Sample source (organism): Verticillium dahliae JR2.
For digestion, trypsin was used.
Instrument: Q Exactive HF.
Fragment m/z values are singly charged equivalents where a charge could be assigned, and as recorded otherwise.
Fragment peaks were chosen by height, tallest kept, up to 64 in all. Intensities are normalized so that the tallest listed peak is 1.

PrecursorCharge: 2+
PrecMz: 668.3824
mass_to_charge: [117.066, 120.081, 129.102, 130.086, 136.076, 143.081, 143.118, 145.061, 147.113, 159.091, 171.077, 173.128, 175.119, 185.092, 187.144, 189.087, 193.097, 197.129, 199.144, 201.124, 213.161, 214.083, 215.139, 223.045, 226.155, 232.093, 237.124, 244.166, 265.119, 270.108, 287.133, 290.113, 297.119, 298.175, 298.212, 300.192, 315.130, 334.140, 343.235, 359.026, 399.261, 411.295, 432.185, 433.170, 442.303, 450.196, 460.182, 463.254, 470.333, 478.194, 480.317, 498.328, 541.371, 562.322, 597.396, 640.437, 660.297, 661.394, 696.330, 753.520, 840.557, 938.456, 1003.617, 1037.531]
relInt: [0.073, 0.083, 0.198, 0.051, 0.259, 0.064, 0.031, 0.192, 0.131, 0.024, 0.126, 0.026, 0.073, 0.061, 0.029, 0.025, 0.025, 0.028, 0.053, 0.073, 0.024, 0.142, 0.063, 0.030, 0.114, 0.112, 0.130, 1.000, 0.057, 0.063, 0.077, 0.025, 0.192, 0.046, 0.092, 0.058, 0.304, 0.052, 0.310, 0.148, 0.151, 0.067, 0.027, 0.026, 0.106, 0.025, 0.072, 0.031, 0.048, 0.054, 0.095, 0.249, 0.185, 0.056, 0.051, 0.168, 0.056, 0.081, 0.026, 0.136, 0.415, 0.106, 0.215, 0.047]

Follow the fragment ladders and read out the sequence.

The precursor's neutral mass is 1334.750 Da, given m/z 668.3824 and charge 2+.

y ladder, starting at 19.018 for water plus a proton, read from the C-terminus:
y1 147.113: +128.095 = K
y2 244.166: +97.053 = P
y3 343.235: +99.069 = V
y4 442.303: +99.068 = V
y5 541.371: +99.068 = V
y6 640.437: +99.066 = V
y7 753.520: +113.083 = L/I
y8 840.557: +87.037 = S
y9 1003.617: +163.060 = Y
Last y ion to whole peptide (MH+): 332.14 = residues left unassigned

b ions in order from the N-terminus, measured from a proton (1.007):
b2 145.061: +144.054 = a gap that may be G + S (this step gives no order)
b3 232.093: +87.032 = S

Joining the ladders at b 232.093 and y 1003.617: 101.05 = T

What the steps support is [144.054]STYSLVVVVPK; they leave the rest open. Mass does not tell L from I, so L stands for either.

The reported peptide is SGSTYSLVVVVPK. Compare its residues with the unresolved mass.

144.054: SG, 144.053 by calculation
Calculated mass 1334.745 Da; observed 1334.750 Da.

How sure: 99%
Annotated peaks: a2 at 117.066; y1-H2O at 129.102; y1-NH3 at 130.086; immonium Y at 136.076; b2 at 145.061; y1 at 147.113; internal ST-H2O at 171.077; internal SL-CO at 173.128; internal ST at 189.087; internal VP at 197.129; internal VV at 199.144; internal SL at 201.124; internal LV at 213.161; b3-H2O at 214.083; y2-H2O at 226.155; b3 at 232.093; internal TY-CO at 237.124; y2 at 244.166; internal TY at 265.119; internal VVV at 298.212; internal SLV at 300.192; b4-H2O at 315.130; y3 at 343.235; internal SLVV at 399.261; internal LVVV at 411.295; y4 at 442.303; internal YSLV at 463.254; b5-H2O at 478.194; y5 at 541.371; y6 at 640.437; y7 at 753.520; y8 at 840.557; y9 at 1003.617